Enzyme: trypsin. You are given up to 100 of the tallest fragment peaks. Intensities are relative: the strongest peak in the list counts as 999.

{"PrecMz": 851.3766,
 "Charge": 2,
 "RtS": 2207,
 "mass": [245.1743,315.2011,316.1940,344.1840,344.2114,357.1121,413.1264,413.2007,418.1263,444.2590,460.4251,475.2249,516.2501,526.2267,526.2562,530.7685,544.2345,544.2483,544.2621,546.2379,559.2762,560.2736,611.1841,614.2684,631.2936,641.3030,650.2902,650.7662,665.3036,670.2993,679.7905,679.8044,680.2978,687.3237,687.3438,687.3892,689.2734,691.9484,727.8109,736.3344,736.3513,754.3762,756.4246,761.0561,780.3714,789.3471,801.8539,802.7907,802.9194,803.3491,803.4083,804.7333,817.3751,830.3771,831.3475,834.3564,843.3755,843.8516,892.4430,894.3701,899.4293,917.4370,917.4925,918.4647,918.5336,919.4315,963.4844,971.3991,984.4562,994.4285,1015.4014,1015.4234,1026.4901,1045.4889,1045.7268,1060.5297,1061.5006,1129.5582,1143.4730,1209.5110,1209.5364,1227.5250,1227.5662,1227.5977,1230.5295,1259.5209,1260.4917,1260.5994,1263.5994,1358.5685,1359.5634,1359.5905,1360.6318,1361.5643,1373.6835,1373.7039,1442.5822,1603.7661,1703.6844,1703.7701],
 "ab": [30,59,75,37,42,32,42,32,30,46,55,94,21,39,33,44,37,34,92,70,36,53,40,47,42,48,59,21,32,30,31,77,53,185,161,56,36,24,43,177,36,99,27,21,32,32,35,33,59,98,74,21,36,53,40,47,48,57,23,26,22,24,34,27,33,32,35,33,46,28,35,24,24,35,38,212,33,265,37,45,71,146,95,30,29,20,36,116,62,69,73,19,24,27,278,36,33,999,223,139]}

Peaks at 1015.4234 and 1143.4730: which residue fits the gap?
The residue mass of glutamine (Q) is 128.0586, which matches the gap of 128.0496.

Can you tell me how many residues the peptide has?
The peptide is 14 residues long.

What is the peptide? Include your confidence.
{"TEIMS[Phospho]PLYQDEAPK": "firm"}

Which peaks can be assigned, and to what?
{"315.2011": "y3", "344.1840": "b3", "475.2249": "b4", "530.7685": "y9++", "544.2483": "b5-H3PO4", "559.2762": "y5", "614.2684": "y10++", "641.3030": "b6-H3PO4", "670.2993": "y6-NH3", "679.7905": "y11++", "687.3237": "y6", "687.3438": "y12-H3PO4++", "727.8109": "y12-NH3++", "736.3344": "y12++", "754.3762": "b7-H3PO4", "834.3564": "b7-H2O", "917.4370": "b8-H3PO4", "963.4844": "y8", "1015.4234": "b8", "1045.4889": "b9-H3PO4", "1060.5297": "y9", "1129.5582": "y10-H3PO4", "1143.4730": "b9", "1209.5110": "y10-H2O", "1227.5250": "y10", "1260.5994": "y11-H3PO4", "1358.5685": "y11", "1359.5634": "y11 iso1", "1360.6318": "b12-H3PO4", "1373.6835": "y12-H3PO4"}

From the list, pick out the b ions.
b3, b4, b8 and b9.

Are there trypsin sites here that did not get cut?
Missed cleavages: none.

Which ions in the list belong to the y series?
y3, y5, y6, y8, y9, y10, y11 and y12.